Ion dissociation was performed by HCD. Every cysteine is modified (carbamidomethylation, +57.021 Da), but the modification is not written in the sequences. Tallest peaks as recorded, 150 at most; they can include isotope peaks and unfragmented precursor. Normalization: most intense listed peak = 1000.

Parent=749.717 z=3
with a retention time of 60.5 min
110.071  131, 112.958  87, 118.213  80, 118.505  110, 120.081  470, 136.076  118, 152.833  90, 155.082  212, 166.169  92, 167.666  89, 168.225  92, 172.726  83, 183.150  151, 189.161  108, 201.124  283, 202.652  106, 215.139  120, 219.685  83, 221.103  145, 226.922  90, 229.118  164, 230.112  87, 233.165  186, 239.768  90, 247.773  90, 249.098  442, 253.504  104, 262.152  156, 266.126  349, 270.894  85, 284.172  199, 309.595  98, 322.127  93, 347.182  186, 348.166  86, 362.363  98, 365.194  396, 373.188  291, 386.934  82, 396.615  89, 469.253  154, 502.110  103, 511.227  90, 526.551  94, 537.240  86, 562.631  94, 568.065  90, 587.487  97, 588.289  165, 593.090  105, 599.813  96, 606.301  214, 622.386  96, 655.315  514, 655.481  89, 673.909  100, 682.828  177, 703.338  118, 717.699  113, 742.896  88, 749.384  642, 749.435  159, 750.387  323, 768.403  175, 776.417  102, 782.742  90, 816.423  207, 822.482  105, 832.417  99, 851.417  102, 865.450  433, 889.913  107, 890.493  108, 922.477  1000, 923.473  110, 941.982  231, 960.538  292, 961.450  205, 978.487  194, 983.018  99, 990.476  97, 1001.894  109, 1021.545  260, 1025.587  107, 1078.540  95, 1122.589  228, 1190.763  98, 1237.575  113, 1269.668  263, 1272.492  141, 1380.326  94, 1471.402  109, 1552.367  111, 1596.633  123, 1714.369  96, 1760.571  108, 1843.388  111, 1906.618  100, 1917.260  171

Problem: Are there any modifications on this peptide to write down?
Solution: None.

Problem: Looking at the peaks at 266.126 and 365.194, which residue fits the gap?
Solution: The interval measures 99.068 and matches valine (V), residue mass 99.068.

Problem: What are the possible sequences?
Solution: QHVPGSPFQFTVGPLGEGGAHK
Estimated probability: 99%

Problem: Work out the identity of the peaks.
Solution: immonium H (110.071) | immonium F (120.081) | PG internal (155.082) | TV internal (201.124) | b2-NH3 (249.098) | b2 (266.126) | y2 (284.172) | b3-H2O (347.182) | b3-NH3 (348.166) | b3 (365.194) | PFQ internal (373.188) | y5 (469.253) | b6-H2O (588.289) | b6 (606.301) | y7 (655.315) | y8 (768.403) | b16-H2O²⁺ (816.423) | b8-H2O (832.417) | y9 (865.450) | y10 (922.477) | y10 iso1 (923.473) | y19²⁺ (941.982) | b9-NH3 (961.450) | b9 (978.487) | y11 (1021.545) | y12 (1122.589) | y13 (1269.668)

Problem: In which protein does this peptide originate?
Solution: Filamin-A (FLNA, P21333), residues 2219 to 2240; it is shared, with other genes numbering 1.